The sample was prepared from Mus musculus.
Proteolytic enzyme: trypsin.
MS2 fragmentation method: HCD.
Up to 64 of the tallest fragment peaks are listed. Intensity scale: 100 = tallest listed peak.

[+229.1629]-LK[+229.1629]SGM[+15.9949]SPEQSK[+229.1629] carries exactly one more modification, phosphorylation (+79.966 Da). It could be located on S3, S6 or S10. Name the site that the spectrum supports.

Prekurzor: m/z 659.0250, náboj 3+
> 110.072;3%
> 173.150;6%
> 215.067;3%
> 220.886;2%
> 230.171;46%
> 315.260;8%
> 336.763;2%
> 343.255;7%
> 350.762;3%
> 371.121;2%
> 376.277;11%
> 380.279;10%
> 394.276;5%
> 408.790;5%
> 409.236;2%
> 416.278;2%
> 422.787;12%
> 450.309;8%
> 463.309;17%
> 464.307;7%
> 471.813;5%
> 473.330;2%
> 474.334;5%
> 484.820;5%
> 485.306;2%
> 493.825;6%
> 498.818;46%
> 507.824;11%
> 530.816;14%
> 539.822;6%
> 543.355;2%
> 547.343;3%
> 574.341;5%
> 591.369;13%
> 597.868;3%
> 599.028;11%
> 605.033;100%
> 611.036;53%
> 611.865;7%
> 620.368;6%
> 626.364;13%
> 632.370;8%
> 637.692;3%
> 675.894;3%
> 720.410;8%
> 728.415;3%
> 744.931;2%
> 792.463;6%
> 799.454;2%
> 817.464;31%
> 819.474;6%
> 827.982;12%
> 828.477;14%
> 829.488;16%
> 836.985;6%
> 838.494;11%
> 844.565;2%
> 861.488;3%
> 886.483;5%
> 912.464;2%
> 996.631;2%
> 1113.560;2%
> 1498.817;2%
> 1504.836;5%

b(3) 2+ at 394.276, b(4) 2+ at 422.787 and b(4) at 844.565 can be explained by S6 but not by S3. Ion evidence (y(2) at 463.309, y(3) at 591.369 and y(5) at 817.464) fits S6, not S10. It is on S6, making the peptide [+229.1629]-LK[+229.1629]SGM[+15.9949]S[+79.9663]PEQSK[+229.1629].

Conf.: 99%
What each peak is:
cleaved tag: 230.171
y(5): 817.464
y(2): 463.309
b(6)-H3PO4 2+: 530.816
p-H3PO4 3+: 626.364
y(3): 591.369
b(4) 2+: 422.787
y(1): 376.277
y(4): 720.410
a(1): 315.260
b(1): 343.255
y(3)-NH3: 574.341
b(3) 2+: 394.276
y(6)-H3PO4: 886.483
p-CH4SO 3+: 637.692
b(2) 2+: 350.762
y(5)-H2O: 799.454
y(5) 2+: 409.236
b(4): 844.565